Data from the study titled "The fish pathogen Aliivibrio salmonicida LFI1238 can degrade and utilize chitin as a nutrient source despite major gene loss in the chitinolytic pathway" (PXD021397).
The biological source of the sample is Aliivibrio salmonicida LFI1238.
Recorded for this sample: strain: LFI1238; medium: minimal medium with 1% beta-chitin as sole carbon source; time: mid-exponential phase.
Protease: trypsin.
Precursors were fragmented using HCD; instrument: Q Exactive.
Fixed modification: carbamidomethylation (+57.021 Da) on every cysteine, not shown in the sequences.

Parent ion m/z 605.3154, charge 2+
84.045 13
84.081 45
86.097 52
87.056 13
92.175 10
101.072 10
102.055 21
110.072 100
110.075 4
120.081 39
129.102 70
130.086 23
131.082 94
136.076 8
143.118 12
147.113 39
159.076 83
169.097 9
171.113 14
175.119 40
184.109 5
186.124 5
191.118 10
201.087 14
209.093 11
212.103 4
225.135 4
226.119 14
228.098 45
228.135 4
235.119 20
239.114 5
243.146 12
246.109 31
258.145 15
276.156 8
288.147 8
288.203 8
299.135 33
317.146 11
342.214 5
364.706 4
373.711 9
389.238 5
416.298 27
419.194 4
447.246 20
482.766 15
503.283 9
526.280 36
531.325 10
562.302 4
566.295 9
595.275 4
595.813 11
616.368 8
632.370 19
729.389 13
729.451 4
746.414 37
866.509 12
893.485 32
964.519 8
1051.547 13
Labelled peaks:
y1	175.119
y2	288.203
y3	416.298
y4	531.325
y5	632.370
y6	746.414
y6²⁺	373.711
y7	893.485
y7²⁺	447.246
y8	964.519
y8²⁺	482.766
y9	1051.547
y9²⁺	526.280
b2	159.076
b3	246.109
b4	317.146
y6-NH3	729.389
y6-H2O²⁺	364.706
b3-H2O	228.098
b4-H2O	299.135
a2	131.082
imm(K-NH3)	84.081
imm(L/I)	86.097
imm(N)	87.056
imm(F)	120.081
Proposed sequence: SASAFNTDKLR
Confidence: high
Other candidates: none close
Modified residues: none | Matched intensity: 57% | Bonds covered: 9 of 10 | From protein: Glutamate--tRNA ligase (gltX, B6EJQ3) | Residues the ladder does not order: S1-A2
Probably co-isolated: NKVHIINLEK, 2+, precursor 604.36. Ions: y1 147.113, b2 243.146, y2 276.156, b3 342.214, y3 389.238, y4 503.283, y5 616.368, y6 729.451, y7 866.509